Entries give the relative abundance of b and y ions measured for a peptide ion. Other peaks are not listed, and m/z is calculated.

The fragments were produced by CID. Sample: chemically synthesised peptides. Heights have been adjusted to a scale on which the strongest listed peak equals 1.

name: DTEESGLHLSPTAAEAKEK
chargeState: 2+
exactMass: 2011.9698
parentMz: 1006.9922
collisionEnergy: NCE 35
productMz: [346.124,404.250,472.756,475.167,516.272,583.770,604.330,619.221,641.344,669.812,675.367,697.886,705.331,726.396,732.305,746.404,769.912,805.371,834.434,847.452,869.364,898.955,933.939,944.505,949.479,982.448,1031.537,1069.480,1144.621,1267.580,1281.680,1338.617,1394.764,1409.654,1451.785,1538.697,1609.734,1737.829]
intensity: [0.01,0.07,0.02,0.24,0.01,0.02,0.08,0.05,0.07,0.08,0.09,0.04,0.04,0.06,0.10,0.07,0.36,0.05,0.22,0.05,0.58,0.09,0.65,0.86,0.97,0.66,1.00,0.49,0.55,0.04,0.62,0.12,0.05,0.13,0.07,0.26,0.17,0.06]
assignment: ["b3","y3","y9++","b4","y10++","b11++","y5","b6","y12++","b13++","y6","y13++","b14++","y14++","b7","y7","y15++","b16++","y16++","y8","b8","y17++","b18++","y9","y18++","b9","y10","b10","y11","b12","y12","b13","y13","b14","y14","b15","b16","b17"]

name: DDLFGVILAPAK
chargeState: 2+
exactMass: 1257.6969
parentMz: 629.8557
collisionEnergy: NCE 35
productMz: [218.150,231.061,315.203,344.145,384.753,386.240,458.287,491.214,499.324,514.829,548.235,572.342,612.408,647.304,711.476,760.388,768.498,873.472,915.566,944.509,1028.650,1041.562,1112.599]
intensity: [0.03,0.03,0.39,0.15,0.01,1.00,0.03,0.24,0.28,0.07,0.08,0.03,0.85,0.31,0.08,0.22,0.65,0.95,0.52,0.61,0.02,0.01,0.04]
assignment: ["y2","b2","y3","b3","y8++","y4","y9++","b4","y5","y10++","b5","y11++","y6","b6","y7","b7","y8","b8","y9","b9","y10","b10","b11"]

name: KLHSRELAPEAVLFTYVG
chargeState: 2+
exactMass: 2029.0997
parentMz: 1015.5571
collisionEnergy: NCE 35
productMz: [581.322,666.375,699.371,722.917,751.421,782.922,796.451,798.440,826.438,846.975,864.505,869.477,894.968,928.507,935.542,951.510,978.041,998.519,1095.572,1161.637,1166.609,1232.675,1331.743,1444.827,1591.896,1651.869]
intensity: [0.01,0.05,0.02,0.11,0.02,0.03,0.22,0.02,0.02,0.21,0.09,0.02,0.04,0.48,0.32,0.05,1.00,0.03,0.10,0.04,0.01,0.04,0.13,0.07,0.02,0.01]
assignment: ["b10++","b12++","y6","b13++","b6","y14++","b14++","y7","y15++","b15++","b7","y8","y16++","b16++","b8","y17++","b17++","y9","y10","b10","y11","b11","b12","b13","b14","y15"]

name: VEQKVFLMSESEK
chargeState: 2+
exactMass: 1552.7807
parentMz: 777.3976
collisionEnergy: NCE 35
productMz: [229.118,357.177,363.187,485.272,488.270,492.230,579.262,584.340,599.313,663.342,710.303,727.863,731.409,823.387,844.493,970.455,975.533,1062.565,1069.523,1191.608,1197.618,1278.640,1325.677,1407.682]
intensity: [0.02,0.11,0.07,0.12,0.01,0.03,0.23,0.31,0.24,0.36,0.30,0.05,0.14,0.31,0.14,1.00,0.18,0.04,0.67,0.04,0.21,0.02,0.07,0.04]
assignment: ["b2","b3","y3","b4","b8++","y4","y5","b5","y10++","y11++","y6","y12++","b6","y7","b7","y8","b8","b9","y9","b10","y10","b11","y11","b12"]

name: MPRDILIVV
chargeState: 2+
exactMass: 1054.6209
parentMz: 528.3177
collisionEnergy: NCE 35
productMz: [217.155,330.239,414.271,420.244,462.797,469.778,500.229,613.313,726.397,839.481,924.588,938.549]
intensity: [0.17,0.01,0.02,0.23,0.01,1.00,0.03,0.02,0.07,0.54,0.01,0.05]
assignment: ["y2","y3","y7++","b7++","y8++","b8++","b4","b5","b6","b7","y8","b8"]

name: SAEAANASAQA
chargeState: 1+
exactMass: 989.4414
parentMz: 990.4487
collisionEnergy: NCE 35
productMz: [430.193,544.236,561.263,615.273,632.300,702.305,703.337,773.342,832.380,901.401,903.417]
intensity: [0.01,0.04,0.08,0.22,0.08,0.20,0.06,0.50,0.10,1.00,0.02]
assignment: ["b5","b6","y6","b7","y7","b8","y8","b9","y9","b10","y10"]

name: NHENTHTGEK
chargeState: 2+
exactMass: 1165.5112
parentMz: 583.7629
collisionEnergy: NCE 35
productMz: [252.109,276.155,286.145,298.625,333.177,336.669,367.154,381.152,393.691,417.678,434.225,446.189,458.212,495.195,510.710,526.741,571.283,596.242,672.331,733.301,786.374,834.349,891.370,915.417,1020.413,1052.476]
intensity: [0.44,0.03,0.01,0.03,0.15,0.03,0.02,0.24,0.01,0.04,0.29,0.05,0.03,0.08,0.46,0.72,0.17,0.03,0.17,0.17,0.51,0.14,0.05,1.00,0.20,0.02]
assignment: ["b2","y2","y5++","b5++","y3","y6++","b6++","b3","y7++","b7++","y4","b8++","y8++","b4","b9++","y9++","y5","b5","y6","b6","y7","b7","b8","y8","b9","y9"]

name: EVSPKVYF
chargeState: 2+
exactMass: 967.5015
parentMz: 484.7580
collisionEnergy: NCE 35
productMz: [166.086,229.118,316.150,327.186,329.150,370.703,402.219,420.237,428.218,556.313,640.366,653.366,740.398,803.430,839.466]
intensity: [1.00,0.13,0.02,0.32,0.43,0.57,0.13,0.04,0.08,0.08,0.02,0.53,0.51,0.15,0.02]
assignment: ["y1","b2","b3","y5++","y2","y6++","b7++","y7++","y3","y4","b6","y5","y6","b7","y7"]

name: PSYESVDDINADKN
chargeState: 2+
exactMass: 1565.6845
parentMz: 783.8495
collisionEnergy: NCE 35
productMz: [261.156,348.155,376.183,395.190,447.220,477.198,545.754,561.263,564.230,610.276,663.298,674.347,691.807,717.823,735.323,789.374,893.352,904.401,1003.469,1006.436,1090.501,1120.479,1191.516,1219.544,1306.543,1382.607,1434.638,1469.639]
intensity: [0.13,0.10,0.28,0.02,0.19,0.58,0.11,0.57,0.18,0.04,0.22,0.52,0.20,0.18,0.06,0.10,0.52,0.97,0.41,0.32,1.00,0.15,0.24,0.32,0.63,0.31,0.06,0.10]
assignment: ["y2","b3","y3","y7++","y4","b4","y10++","y5","b5","y11++","b6","y6","y12++","b13++","y13++","y7","b8","y8","y9","b9","y10","b10","b11","y11","b12","y12","b13","y13"]

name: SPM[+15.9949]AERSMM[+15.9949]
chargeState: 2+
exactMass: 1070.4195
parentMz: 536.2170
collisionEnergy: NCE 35
productMz: [166.053,185.092,270.617,297.094,332.127,370.657,384.126,403.165,444.175,453.694,492.701,540.227,669.269,688.308,740.307,775.340,887.342,906.381]
intensity: [0.20,0.04,0.04,0.11,0.13,0.03,0.08,0.15,0.89,0.05,1.00,0.04,0.39,0.17,0.66,0.11,0.32,0.63]
assignment: ["y1","b2","y4++","y2","b3","y6++","y3","b4","y7++","b8++","y8++","y4","y5","b6","y6","b7","y7","b8"]

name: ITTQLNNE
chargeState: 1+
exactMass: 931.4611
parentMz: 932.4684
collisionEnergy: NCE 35
productMz: [376.146,444.245,489.230,557.329,617.289,671.372,718.337,785.415,819.384]
intensity: [0.05,0.27,0.25,0.70,0.29,0.65,0.68,1.00,0.15]
assignment: ["y3","b4","y4","b5","y5","b6","y6","b7","y7"]

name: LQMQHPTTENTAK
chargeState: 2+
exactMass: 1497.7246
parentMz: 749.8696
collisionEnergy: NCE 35
productMz: [242.150,319.198,373.190,433.241,499.749,501.249,562.283,629.298,638.308,641.298,663.331,676.817,693.328,735.361,764.378,836.408,861.431,937.456,998.490,1066.499,1126.549,1180.542,1257.589,1281.589,1352.626]
intensity: [0.07,0.01,0.05,0.05,0.06,0.05,0.02,0.28,0.40,0.04,0.04,0.03,0.03,0.01,0.05,0.02,1.00,0.01,0.41,0.07,0.07,0.03,0.14,0.03,0.08]
assignment: ["b2","y3","b3","y4","y9++","b4","y5","y11++","b5","b11++","y6","b12++","y12++","b6","y7","b7","y8","b8","y9","b9","y10","b10","y11","b11","b12"]